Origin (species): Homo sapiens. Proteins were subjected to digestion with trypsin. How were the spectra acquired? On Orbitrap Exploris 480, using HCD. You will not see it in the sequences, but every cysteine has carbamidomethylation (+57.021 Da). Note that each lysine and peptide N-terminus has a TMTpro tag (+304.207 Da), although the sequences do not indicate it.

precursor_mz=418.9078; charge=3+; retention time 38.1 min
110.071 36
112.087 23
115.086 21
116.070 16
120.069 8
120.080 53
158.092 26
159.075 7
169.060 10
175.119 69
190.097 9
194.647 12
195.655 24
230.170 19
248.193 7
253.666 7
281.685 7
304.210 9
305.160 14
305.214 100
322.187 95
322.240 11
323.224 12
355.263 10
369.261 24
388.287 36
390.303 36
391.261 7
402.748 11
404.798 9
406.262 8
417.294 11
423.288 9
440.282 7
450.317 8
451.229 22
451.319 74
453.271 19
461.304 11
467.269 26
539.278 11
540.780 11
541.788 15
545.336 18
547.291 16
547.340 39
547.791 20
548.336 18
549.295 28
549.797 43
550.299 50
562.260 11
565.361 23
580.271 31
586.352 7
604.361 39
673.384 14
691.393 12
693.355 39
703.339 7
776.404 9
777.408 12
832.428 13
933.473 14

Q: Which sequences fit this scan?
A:
1) TRLEEFR, 99%

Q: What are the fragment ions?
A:
y_1 +R 175.119
y_2 +F 322.187
y_3 +E 451.229
y_4 +E 580.271
y_5 +L 693.355
b_1 +T 406.262
b_2++ +R 281.685
b_4++ +LE 402.748
b_5++ +E 467.269
y_1-NH3 158.092
y_2-NH3 305.160
y_4-H2O 562.260
y_6-NH3 832.428
b_2-NH3 545.336
immonium R-NH3 112.087
immonium F 120.080
tag ion 305.214

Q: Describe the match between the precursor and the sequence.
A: By calculation the m/z is 418.9090, which means an error of -2.9 ppm.

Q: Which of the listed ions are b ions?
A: b1, b2, b4 and b5.